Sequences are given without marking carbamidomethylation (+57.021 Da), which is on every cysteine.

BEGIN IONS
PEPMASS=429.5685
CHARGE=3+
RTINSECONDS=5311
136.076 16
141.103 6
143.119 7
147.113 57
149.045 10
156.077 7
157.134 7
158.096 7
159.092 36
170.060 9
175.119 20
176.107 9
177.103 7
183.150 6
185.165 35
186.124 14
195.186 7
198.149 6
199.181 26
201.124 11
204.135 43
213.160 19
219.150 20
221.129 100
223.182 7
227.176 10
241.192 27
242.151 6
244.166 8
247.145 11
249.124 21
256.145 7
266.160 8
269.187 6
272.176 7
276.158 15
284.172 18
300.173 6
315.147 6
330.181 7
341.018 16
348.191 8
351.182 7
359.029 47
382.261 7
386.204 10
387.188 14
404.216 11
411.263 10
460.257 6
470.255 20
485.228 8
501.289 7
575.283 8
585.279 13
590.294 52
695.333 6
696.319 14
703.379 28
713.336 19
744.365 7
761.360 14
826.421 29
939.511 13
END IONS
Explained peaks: 147.11 -> y1; 284.17 -> y2; 470.26 -> y3; 585.28 -> y4; 713.34 -> y5; 826.42 -> y6; 939.51 -> y7; 249.12 -> b2; 348.19 -> b3; 266.16 -> y2-H2O; 695.33 -> y5-H2O; 330.18 -> b3-H2O; 221.13 -> a2; 159.09 -> imm. W
Candidate: TFVLLQDWHK - almost certain
PTMs: none
Calculated monoisotopic mass: 1285.6819 Da
Mass error: +1.4 ppm
Explained intensity: 34%
Source protein: SEFIR domain-containing protein (A0A8R1WGP8)
Residues: 479-488
Measured neutral mass: 1285.684 Da

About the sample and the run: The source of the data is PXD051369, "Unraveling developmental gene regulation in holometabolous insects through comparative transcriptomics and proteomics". The sample material stems from Bombyx mori. Developmental time course of the silkworm Bombyx mori covering egg, larval, pupal and adult stages, profiled by paired proteomics and 3' RNA-seq from the same whole-animal samples. Five pooled replicates per timepoint were measured by label-free single-shot proteomics to characterise stage-specific protein dynamics and compare them with transcripts and with Drosophila melanogaster. Sample details: material: whole animal; time: pupa, day 3 post-pupation; stage: pupa. Peptides were produced with trypsin as the protease. Instrument: Orbitrap Exploris 480, HCD.